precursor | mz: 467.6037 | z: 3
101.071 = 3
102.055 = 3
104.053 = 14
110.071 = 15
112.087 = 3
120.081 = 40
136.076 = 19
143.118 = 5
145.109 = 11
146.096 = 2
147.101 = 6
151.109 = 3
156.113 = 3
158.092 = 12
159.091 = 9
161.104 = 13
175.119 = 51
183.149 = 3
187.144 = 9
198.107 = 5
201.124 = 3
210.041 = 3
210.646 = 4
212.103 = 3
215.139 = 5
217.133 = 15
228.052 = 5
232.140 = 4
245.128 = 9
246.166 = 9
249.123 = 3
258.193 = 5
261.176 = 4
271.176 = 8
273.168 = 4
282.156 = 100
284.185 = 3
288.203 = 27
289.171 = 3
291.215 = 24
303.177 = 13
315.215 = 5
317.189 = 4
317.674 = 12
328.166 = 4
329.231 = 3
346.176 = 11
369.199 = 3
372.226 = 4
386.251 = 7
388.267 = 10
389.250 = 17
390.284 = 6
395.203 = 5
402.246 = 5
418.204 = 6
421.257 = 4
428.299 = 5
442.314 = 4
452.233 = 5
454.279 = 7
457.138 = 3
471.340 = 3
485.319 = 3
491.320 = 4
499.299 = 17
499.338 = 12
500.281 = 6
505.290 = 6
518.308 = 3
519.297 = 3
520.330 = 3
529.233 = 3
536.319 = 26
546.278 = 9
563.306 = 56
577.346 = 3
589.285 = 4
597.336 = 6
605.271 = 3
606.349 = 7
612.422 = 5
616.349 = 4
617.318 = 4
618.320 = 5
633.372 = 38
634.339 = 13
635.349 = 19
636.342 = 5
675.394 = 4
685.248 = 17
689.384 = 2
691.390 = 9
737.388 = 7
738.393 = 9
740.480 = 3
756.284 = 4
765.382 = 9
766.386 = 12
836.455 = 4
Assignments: {"y1": 175.12, "y2": 288.20, "y4": 500.28, "y5": 597.34, "b1": 258.19, "b2": 421.26, "b3": 520.33, "b4": 577.35, "b5": 691.39, "y1-NH3": 158.09, "y2-NH3": 271.18, "y10-H2O++": 563.31, "imm. R-NH3": 112.09, "imm. Y": 136.08, "tag ion": 145.11}
Interpretation: (itraq4)-IYVGNLPPDIR
Reliability: secure
PTMs: an iTRAQ 4-plex tag on the N-terminus | Formula: C62[13C]3H105N16[15N]O17 | Theoretical neutral mass: 1399.7945 Da | Precursor error: -3.8 ppm | Bond coverage: 9 of 10 | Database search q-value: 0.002 | Neutral mass: 1399.789 Da | Stretches of unproven order: P8-D9

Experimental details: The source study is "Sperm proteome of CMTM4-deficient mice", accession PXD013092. Origin (species): Mus musculus. Sample details: material: sperm; itraq mix: Cmtm4 knockout and wild type. Proteolysis was carried out with trypsin. The mass spectrometer was Q Exactive.